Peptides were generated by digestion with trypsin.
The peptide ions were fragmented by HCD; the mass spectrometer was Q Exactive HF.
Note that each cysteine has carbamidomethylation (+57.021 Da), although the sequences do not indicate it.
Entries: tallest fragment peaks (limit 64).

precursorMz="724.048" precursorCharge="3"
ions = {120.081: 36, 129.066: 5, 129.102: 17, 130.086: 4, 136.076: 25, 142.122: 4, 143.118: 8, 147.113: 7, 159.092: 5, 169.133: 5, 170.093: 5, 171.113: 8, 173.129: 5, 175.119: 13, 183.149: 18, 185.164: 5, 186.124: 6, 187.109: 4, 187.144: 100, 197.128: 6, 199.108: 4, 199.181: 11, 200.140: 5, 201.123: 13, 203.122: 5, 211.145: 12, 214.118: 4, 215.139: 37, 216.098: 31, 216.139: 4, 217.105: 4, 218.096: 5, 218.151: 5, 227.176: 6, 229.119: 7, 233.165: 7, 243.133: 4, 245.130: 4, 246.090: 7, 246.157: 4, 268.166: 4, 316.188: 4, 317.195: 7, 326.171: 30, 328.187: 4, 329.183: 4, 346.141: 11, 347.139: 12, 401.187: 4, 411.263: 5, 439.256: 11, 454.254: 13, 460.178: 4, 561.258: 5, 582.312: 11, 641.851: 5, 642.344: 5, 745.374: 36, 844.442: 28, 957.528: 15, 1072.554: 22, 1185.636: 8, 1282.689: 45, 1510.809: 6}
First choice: TLTNMVDLPLDIVYQHAAR
Estimated confidence: near certain
Elemental formula: C96H156N26O29S | Calculated monoisotopic mass: 2169.1252 Da
Peak identities: Imm-Y = 136.076, y1 = 175.119, int LP-CO = 183.149, a2 = 187.144, b2-H2O = 197.128, int DL-CO = 201.123, int LP = 211.145, b2 = 215.139, int TN = 216.098, int NM-CO = 218.096, int DL = 229.119, int NM = 246.090, y2 = 246.157, b3 = 316.188, y3 = 317.195, int DLP = 326.171, int VDL = 328.187, int LTN = 329.183, int MVD = 346.141, int TNM = 347.139, int DLPL = 439.256, y4 = 454.254, y5 = 582.312, y11²⁺ = 641.851, y6 = 745.374, y7 = 844.442, y8 = 957.528, y9 = 1072.554, y10 = 1185.636, y11 = 1282.689, y13 = 1510.809